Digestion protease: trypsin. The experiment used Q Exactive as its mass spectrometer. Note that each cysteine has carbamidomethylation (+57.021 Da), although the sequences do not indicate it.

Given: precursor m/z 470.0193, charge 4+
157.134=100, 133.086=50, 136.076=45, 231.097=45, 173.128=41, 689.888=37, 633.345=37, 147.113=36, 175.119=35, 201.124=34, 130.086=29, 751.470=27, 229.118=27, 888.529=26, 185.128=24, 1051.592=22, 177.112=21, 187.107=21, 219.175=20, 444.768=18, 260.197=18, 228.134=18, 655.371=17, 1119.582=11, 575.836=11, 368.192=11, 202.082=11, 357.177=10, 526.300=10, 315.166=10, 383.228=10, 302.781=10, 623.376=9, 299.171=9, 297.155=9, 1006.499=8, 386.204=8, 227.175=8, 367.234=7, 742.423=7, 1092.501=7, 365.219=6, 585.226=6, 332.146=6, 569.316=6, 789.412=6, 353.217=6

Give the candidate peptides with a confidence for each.
ALNSIIDVYHKYSLIK
Reliability: very strong
Lower-ranked matches: n/a

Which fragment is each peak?
130.086 y1-NH3, 136.076 Imm-Y, 147.113 y1, 157.134 a2, 173.128 int(SI-CO), 185.128 b2, 201.124 int(SI), 202.082 int(NS), 227.175 int(II), 228.134 int(LN), 229.118 int(ID), 260.197 y2, 297.155 int(LNS-H2O), 299.171 b3, 315.166 int(LNS), 367.234 y6-H2O²⁺, 368.192 b4-H2O, 386.204 b4, 444.768 y7²⁺, 526.300 y8²⁺, 575.836 y9²⁺, 623.376 y5, 633.345 y10²⁺, 689.888 y11²⁺, 751.470 y6, 888.529 y7, 1051.592 y8

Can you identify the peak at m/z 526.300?
That peak, m/z 526.300, is y8²⁺: the last 8 residues (YHKYSLIK), charge 2+.